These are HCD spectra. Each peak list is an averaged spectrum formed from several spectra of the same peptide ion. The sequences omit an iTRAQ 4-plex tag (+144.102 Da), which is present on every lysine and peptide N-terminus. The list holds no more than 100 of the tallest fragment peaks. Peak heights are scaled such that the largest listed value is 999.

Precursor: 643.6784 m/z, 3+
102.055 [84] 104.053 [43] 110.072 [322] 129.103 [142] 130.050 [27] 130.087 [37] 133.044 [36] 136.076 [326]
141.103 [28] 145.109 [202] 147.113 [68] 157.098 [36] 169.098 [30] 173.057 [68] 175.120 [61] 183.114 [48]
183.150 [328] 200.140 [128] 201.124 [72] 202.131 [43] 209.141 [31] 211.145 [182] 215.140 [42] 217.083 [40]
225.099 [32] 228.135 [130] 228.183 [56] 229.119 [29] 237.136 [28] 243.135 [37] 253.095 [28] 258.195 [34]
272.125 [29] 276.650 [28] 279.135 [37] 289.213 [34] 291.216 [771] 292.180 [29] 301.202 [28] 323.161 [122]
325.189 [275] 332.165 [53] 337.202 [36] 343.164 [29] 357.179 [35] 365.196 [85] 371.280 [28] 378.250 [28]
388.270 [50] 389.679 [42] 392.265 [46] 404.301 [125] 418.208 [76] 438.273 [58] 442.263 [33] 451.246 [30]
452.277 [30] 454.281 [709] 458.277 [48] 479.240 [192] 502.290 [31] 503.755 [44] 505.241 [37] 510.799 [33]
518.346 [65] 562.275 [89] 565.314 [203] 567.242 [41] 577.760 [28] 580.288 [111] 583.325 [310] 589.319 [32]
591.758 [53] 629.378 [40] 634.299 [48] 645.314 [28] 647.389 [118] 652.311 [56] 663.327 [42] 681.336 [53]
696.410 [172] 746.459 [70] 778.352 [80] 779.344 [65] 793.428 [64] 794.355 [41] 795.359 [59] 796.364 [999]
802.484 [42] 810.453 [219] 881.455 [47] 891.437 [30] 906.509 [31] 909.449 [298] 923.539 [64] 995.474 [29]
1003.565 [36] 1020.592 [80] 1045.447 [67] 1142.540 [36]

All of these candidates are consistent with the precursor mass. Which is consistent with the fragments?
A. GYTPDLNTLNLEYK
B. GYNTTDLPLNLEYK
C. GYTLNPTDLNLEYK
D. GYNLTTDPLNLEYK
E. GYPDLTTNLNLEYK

B, namely GYNTTDLPLNLEYK.

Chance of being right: 99%
Explained peaks: immonium E = 102.055, immonium Y = 136.076, tag ion = 145.109, LP-CO internal = 183.150, LN-CO internal = 200.140, DL-CO internal = 201.124, b1 = 202.131, LP internal = 211.145, LE-CO internal = 215.140, TD internal = 217.083, LN internal = 228.135, DL internal = 229.119, LE internal = 243.135, y1 = 291.216, PLN internal = 325.189, a2 = 337.202, NLE internal = 357.179, b2 = 365.196, LPLN internal = 438.273, a3 = 451.246, y2 = 454.281, b3 = 479.240, y7-NH3++ = 502.290, y7++ = 510.799, b4-H2O = 562.275, y3-H2O = 565.314, b4 = 580.288, y3 = 583.325, b5-H2O = 663.327, b5 = 681.336, y4 = 696.410, b6-H2O = 778.352, b6-NH3 = 779.344, y5-NH3 = 793.428, b6 = 796.364, y5 = 810.453, a7 = 881.455, b7-H2O = 891.437, y6-NH3 = 906.509, b7 = 909.449, y6 = 923.539, y7-NH3 = 1003.565, y7 = 1020.592